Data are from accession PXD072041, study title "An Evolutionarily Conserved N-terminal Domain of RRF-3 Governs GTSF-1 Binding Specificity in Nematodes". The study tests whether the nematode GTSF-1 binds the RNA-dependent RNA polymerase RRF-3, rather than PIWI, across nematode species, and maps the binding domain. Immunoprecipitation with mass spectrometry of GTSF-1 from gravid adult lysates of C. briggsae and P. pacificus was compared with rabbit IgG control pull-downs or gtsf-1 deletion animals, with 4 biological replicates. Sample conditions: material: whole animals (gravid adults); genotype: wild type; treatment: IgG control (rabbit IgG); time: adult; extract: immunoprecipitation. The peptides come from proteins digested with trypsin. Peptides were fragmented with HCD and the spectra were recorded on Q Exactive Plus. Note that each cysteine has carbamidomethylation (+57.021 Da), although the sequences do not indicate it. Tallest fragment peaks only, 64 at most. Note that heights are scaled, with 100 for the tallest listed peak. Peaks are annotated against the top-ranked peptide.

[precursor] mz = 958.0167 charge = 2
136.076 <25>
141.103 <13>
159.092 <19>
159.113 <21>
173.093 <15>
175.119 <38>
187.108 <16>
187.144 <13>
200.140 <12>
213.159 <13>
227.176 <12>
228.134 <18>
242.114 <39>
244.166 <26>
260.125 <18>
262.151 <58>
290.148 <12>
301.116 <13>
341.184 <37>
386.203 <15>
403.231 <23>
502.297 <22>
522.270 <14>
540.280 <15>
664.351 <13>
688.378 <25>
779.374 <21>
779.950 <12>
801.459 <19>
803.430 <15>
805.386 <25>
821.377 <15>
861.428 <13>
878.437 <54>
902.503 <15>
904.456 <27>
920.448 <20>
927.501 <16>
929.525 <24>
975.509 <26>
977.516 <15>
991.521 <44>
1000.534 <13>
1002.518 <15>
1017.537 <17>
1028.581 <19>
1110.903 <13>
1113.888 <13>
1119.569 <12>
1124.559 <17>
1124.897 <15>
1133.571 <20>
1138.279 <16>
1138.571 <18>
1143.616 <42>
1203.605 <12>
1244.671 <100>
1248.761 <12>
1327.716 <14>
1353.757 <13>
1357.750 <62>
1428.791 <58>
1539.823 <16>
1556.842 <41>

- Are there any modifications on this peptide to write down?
  No, none to report.

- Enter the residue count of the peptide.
  The peptide has 17 residues.

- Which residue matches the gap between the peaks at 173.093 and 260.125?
  The distance between the peaks is 87.032, which fits the residue mass of serine (S), 87.032.

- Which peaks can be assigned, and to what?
  175.119 = y1, 290.148 = y2, 403.231 = y3, 502.297 = y4, 688.378 = y5, 801.459 = y6, 929.525 = y7, 1028.581 = y8, 1143.616 = y9, 1244.671 = y10, 1357.750 = y11, 1428.791 = y12, 1556.842 = y13, 173.093 = b2, 260.125 = b3, 386.203 = y3-NH3, 1539.823 = y13-NH3, 242.114 = b3-H2O, 341.184 = b4-H2O, 540.280 = b6-H2O, 159.113 = internal SV-CO, 187.108 = internal SV, 200.140 = internal VQ-CO, 213.159 = internal VL, 228.134 = internal VQ, 159.092 = W immonium

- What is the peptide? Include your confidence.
  TASVQALTDVQLWVLDR (0.99)

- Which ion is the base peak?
  m/z 1244.671 is y10: the last 10 residues (TDVQLWVLDR), charge 1+.

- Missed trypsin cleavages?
  Missed cleavages: none.